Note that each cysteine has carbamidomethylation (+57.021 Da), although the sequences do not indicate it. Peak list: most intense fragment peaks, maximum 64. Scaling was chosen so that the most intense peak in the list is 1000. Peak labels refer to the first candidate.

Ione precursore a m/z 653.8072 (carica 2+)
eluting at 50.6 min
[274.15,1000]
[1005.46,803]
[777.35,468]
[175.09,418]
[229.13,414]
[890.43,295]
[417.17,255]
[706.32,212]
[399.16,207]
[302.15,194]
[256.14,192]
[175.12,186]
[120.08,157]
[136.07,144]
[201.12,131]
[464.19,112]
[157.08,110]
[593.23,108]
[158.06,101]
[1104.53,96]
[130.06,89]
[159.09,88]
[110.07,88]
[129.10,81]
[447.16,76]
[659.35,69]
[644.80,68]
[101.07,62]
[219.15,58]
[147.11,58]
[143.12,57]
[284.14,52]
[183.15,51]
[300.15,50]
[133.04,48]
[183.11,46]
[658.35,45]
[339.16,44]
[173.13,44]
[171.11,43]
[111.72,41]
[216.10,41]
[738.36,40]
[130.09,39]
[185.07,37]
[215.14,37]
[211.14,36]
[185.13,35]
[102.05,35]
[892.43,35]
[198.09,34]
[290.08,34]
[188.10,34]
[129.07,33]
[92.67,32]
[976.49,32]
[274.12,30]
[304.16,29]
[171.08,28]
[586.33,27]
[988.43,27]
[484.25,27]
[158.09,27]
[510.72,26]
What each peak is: 102.05 imm(E), 133.04 imm(C(cam)), 158.09 y1-NH3, 159.09 imm(W), 175.09 a1, 175.12 y1, 185.13 internal IA, 274.15 a2, 284.14 b2-H2O, 290.08 internal EC, 300.15 internal DIA, 302.15 b2, 304.16 y2, 399.16 b3-H2O, 417.17 b3, 447.16 y3-NH3, 464.19 y3, 593.23 y4, 644.80 prec-H2O++, 706.32 y5, 777.35 y6, 890.43 y7, 988.43 y8-NH3, 1005.46 y8, 1104.53 y9
Possible identities:
#1 W[+15.9949]VDIALECER, probability 90%
Mods: oxidation on W1
Intensity explained: 65%
Bonds covered: 9 of 9
Measured neutral mass: 1305.600 Da
Residues the ladder does not order: none

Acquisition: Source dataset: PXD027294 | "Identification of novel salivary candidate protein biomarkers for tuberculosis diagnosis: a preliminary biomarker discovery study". Species sampled: Homo sapiens. Sample conditions: material: saliva. The proteins were cleaved with trypsin. Spectra were acquired by HCD fragmentation; the instrument was Q Exactive.